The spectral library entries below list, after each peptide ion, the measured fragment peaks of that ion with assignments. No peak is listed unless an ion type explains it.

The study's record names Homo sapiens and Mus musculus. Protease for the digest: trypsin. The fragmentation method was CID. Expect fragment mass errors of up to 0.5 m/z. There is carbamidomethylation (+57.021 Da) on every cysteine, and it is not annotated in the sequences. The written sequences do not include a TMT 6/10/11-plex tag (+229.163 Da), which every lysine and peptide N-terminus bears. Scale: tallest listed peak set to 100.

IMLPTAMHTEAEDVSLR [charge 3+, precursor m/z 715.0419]
474.14 <27> (y(4) or b(2)); 562.77 <20> (b(8)^2); 569.82 <28> (y(10)-H2O^2); 578.64 <15> (y(10)^2); 587.22 <9> (b(3));
613.39 <26> (b(9)^2); 677.96 <13> (b(10)^2); 709.15 <100> (parent-H2O^3); 778.84 <7> (y(14)^2); 789.36 <20> (y(7));
826.45 <19> (b(13)-H2O^2 or y(15)-H2O^2); 835.17 <21> (y(15)^2 or b(13)^2); 856.36 <12> (b(6)); 918.32 <21> (y(8)); 1019.39 <34> (y(9));
1020.59 <12> (y(9)+i)
Confidence: 99%

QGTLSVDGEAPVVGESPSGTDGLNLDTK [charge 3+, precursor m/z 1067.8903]
705.27 <10> (y(4)); 723.96 <58> (y(12)^2); 815.52 <19> (b(6)); 819.52 <20> (y(5)); 831.96 <15> (y(14)^2);
860.63 <41> (y(15)^2); 910.43 <50> (y(16)^2); 930.48 <9> (b(7)); 989.36 <18> (y(7)); 1008.14 <77> (y(18)^2);
1043.99 <38> (y(19)^2); 1104.44 <14> (y(8)); 1105.51 <10> (y(8)+i); 1116.48 <34> (b(9)); 1117.36 <20> (b(9)+i);
1187.43 <100> (b(10)); 1188.44 <60> (b(10)+i); 1287.60 <9> (y(24)^2); 1305.93 <19> (b(25)^2); 1383.44 <44> (b(12));
1384.37 <19> (b(12)+i)
Confidence: 99%

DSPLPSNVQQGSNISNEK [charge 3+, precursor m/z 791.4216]
376.13 <9> (y(1)); 377.14 <3> (y(1)+i); 505.22 <7> (y(2)); 520.22 <13> (b(8)^2); 603.32 <7> (y(9)^2);
619.14 <13> (y(3)); 642.16 <26> (b(4)); 648.29 <5> (b(10)^2); 676.80 <7> (b(11)^2); 706.27 <28> (y(4));
707.41 <16> (y(4)+i); 773.78 <3> (y(12)^2); 819.49 <6> (y(5)); 826.32 <5> (b(6)); 834.36 <100> (b(14)^2);
866.30 <21> (y(14)^2); 877.40 <3> (b(15)^2); 933.43 <5> (y(6)); 934.31 <3> (y(6)+i); 999.41 <19> (b(17)^2);
1020.45 <3> (y(7)); 1039.47 <8> (b(8)); 1040.49 <6> (b(8)+i); 1077.44 <6> (y(8)); 1167.47 <3> (b(9));
1205.49 <3> (y(9))
Confidence: 99%

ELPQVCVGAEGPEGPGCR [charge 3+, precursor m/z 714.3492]
386.64 <21> (y(7)^2); 415.11 <12> (y(8)^2); 472.21 <20> (b(2)); 473.25 <7> (b(2)+i); 489.07 <25> (y(4));
515.20 <6> (y(10)^2); 528.43 <34> (b(7)^2); 541.10 <7> (a(3)); 543.74 <13> (y(11)^2); 546.09 <38> (y(5));
547.15 <12> (y(5)+i); 556.89 <44> (b(8)^2); 592.67 <95> (b(9)^2); 656.83 <78> (b(10)^2); 685.36 <82> (b(11)^2);
697.24 <17> (b(4)); 698.29 <9> (b(4)+i); 772.50 <89> (y(7)); 789.21 <6> (b(13)-H2O^2); 796.50 <25> (b(5));
797.34 <5> (b(5)+i); 798.30 <16> (b(13)^2); 826.92 <18> (b(14)^2); 829.25 <100> (y(8)); 830.29 <20> (y(8)+i);
956.40 <16> (b(6)); 957.29 <6> (b(6)+i); 958.26 <19> (y(9)); 959.24 <9> (y(9)+i); 1027.37 <6> (a(7));
1029.15 <5> (y(10)); 1055.31 <30> (b(7)); 1056.31 <21> (b(7)+i); 1086.17 <17> (y(11)); 1087.18 <6> (y(11)+i);
1112.42 <10> (b(8)); 1312.31 <20> (b(10))
Confidence: 99%